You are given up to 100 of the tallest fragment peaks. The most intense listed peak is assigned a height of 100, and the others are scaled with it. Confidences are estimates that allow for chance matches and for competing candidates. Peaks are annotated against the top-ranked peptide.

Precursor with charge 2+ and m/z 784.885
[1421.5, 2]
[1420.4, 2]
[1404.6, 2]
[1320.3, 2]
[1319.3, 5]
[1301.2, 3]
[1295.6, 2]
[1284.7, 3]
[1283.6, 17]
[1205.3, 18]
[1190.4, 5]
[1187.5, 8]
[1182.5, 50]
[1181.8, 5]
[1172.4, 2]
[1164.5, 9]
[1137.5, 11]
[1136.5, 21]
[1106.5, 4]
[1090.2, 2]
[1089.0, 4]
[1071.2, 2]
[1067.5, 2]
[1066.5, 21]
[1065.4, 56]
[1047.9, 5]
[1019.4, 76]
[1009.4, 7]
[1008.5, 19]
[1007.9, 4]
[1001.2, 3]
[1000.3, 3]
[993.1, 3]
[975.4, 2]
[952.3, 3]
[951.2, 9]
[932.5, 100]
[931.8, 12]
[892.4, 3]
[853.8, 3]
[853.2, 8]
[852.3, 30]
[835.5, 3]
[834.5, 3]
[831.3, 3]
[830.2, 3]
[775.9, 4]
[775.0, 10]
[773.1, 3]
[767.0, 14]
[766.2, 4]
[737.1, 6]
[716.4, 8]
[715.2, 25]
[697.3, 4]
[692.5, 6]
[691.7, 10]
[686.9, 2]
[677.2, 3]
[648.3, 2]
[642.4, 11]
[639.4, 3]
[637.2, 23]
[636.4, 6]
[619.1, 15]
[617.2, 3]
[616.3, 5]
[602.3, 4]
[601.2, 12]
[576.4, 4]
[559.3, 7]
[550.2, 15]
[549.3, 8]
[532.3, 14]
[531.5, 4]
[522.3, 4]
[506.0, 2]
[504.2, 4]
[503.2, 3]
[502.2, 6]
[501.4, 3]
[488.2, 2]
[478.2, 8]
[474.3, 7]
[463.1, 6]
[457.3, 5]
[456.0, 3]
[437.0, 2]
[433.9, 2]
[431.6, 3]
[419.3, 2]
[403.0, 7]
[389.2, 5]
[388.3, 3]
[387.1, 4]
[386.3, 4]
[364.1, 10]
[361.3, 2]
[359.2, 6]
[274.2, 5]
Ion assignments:
- 364.1: y3 +GC[Carbamidomethyl]K
- 463.1: y4 +V
- 677.2: y6 +TL
- 932.5: y9 +PGT
- 1019.4: y10 +S
- 1182.5: y11 +Y
- 1295.6: y12 +I
- 274.2: b3 +TGD
- 387.1: b4 +I
- 550.2: b5 +Y
- 637.2: b6 +S
- 892.4: b9 +PGT
- 1106.5: b11 +TL
- 559.3: y5-NH3
- 1164.5: y11-H2O
- 532.3: b5-H2O
- 619.1: b6-H2O
- 975.4: b10-H2O
- 1187.5: b12-H2O
- 1404.6: b14-H2O
- 359.2: a4
Proposed peptide: TGDIYSPGTTLVGC[Carbamidomethyl]K (confidence 99%)
Formula: C67H109N17O24S; Calculated mass: 1567.7552 Da; Share of listed intensity explained: 40%; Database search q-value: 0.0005; Neutral mass: 1567.755 Da; Order not fixed by the main ion series: T1-D3, P7-T9, T10-L11, G13-K15

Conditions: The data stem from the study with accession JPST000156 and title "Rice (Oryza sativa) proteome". The sample was prepared from Oryza sativa. Recorded for this sample: material: undifferentiated cultured cells; extract: tryptic digest; fraction: SCX fraction 1. Proteins were proteolysed with trypsin. Recorded on LTQ Orbitrap. Fragments were measured at unit resolution, so match them within 0.5 m/z.